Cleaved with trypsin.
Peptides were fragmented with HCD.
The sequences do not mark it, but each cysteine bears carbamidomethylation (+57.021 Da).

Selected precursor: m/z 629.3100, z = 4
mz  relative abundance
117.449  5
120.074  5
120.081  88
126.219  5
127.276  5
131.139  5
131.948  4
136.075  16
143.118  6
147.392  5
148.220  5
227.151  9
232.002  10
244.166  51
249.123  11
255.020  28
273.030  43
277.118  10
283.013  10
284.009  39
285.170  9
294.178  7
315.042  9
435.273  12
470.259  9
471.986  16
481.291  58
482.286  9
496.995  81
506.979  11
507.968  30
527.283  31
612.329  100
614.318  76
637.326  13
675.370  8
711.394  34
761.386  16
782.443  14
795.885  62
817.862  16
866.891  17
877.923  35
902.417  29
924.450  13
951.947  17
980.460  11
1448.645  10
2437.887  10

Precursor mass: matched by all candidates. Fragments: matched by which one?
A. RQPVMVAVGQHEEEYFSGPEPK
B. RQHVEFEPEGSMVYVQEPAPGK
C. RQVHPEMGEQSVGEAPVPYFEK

A

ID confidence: 0.99
Explained peaks:
- b5, 612.329
- imm. F, 120.081
- y6, 614.318
- b14++, 795.885
- b4, 481.291
- y2, 244.166
- b6, 711.394
- y5, 527.283
- y16++, 902.417
- y17++, 951.947
- y15++, 866.891
- y7, 761.386
- imm. Y, 136.075
- b7, 782.443
- y8, 924.450
- y12, 1448.645
- b2, 285.170
- y4, 470.259